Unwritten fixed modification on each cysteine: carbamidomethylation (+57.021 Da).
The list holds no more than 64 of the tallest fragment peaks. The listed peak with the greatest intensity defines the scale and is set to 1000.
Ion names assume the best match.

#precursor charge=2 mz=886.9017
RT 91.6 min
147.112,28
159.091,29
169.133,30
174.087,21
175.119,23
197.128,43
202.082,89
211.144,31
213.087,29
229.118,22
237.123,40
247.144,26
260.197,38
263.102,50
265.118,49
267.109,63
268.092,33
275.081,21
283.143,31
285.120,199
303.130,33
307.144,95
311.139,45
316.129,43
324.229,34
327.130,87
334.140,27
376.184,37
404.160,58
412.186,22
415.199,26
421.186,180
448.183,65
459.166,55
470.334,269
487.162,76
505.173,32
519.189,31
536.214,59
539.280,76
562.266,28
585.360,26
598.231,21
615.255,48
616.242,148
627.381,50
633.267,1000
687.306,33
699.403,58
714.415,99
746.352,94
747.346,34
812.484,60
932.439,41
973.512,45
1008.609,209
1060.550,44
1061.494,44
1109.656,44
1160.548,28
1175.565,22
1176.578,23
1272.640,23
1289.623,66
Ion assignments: 147.112 (y_1 +K), 307.144 (y_2 +C), 421.186 (y_3 +N), 536.214 (y_4 +D), 633.267 (y_5 +P), 746.352 (y_6 +I), 932.439 (y_7 +W), 1160.548 (y_9 +VE), 202.082 (b_2 +NS), 303.130 (b_3 +T), 404.160 (y_3-NH3), 519.189 (y_4-NH3), 615.255 (y_5-H2O), 616.242 (y_5-NH3), 285.120 (b_3-H2O), 448.183 (b_4-H2O), 174.087 (a_2), 211.144 (internal-IP), 213.087 (internal-PD), 229.118 (internal-VE), 237.123 (internal-TY-CO), 247.144 (internal-FV), 265.118 (internal-TY), 275.081 (internal-NC), 283.143 (internal-YF-CO), 311.139 (internal-YF), 316.129 (internal-EW), 327.130 (internal-PDN), 376.184 (internal-FVE), 412.186 (internal-TYF), 415.199 (internal-VEW), 487.162 (internal-PDNC), 562.266 (internal-FVEW), 159.091 (immonium W)
Peptide call: NSTYFVEWIPDNCK
Assignment confidence: 99%
Calculated monoisotopic mass: 1771.7876 Da
Precursor mass error: +0.7 ppm
Bond coverage: 10 of 13
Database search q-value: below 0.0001
Precursor neutral mass: 1771.789 Da
Likely also present: GAFDGSETPVINDPLLK [z=2] - 260.197 (y_2), 470.334 (y_4), 585.360 (y_5), 699.403 (y_6), 812.484 (y_7), 1008.609 (y_9), 1109.656 (y_10)

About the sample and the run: The sample: organism: Cuerna striata; material: spermatostyles (pooled from several males); extract: SDS-PAGE gel slice, in-gel tryptic digest; fraction: gel slice 4. The protease used was trypsin. Instrument = Orbitrap Fusion Lumos.